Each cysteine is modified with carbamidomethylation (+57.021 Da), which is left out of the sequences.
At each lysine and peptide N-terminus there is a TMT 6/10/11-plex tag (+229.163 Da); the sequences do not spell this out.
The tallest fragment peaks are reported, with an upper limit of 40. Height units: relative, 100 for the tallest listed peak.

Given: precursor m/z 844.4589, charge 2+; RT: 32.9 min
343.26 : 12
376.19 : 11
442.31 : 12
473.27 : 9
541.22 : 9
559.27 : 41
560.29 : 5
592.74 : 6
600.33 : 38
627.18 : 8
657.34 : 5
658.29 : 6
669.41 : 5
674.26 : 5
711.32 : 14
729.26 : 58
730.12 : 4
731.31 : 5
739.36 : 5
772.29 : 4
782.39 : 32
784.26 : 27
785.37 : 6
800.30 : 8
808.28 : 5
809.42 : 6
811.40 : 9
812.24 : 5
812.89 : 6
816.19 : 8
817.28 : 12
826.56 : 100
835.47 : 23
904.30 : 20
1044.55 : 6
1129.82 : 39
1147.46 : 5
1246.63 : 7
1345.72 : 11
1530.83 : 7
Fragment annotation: 559.27 is y5; 674.26 is y6 +D; 904.30 is y8 +TE; 1147.46 is y10 +QD; 1246.63 is y11 +V; 1345.72 is y12 +V; 343.26 is b1 +I; 442.31 is b2 +V; 669.41 is b4 +VQ; 784.26 is b5 +D; 1129.82 is b8 +TED; 657.34 is y6-NH3; 541.22 is b3 or y5-H2O; 835.47 is precursor-H2O(2+); 560.29 is y5+i
Proposed sequence: IVVQDTEDGVVER
Chance of being right: 99%
PTMs: only the fixed ones
Monoisotopic mass: 1686.8991 Da
Mass error: +2.4 ppm
Bond coverage: 7 of 12
Protein's organism: Homo sapiens
Cleavage: one end was not made by the enzyme

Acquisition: The sample was sourced from Homo sapiens. The sample: material: cells (streptavidin-enriched proximity-labeled proteins); genotype: doxycycline-inducible AT1R-APEX overexpression; extract: biotin-streptavidin enrichment; method: TMT multiplexed labeling, Orbitrap. Protease: trypsin. Fragmentation technique: CID. The fragment scans are low resolution (about ±0.5 m/z).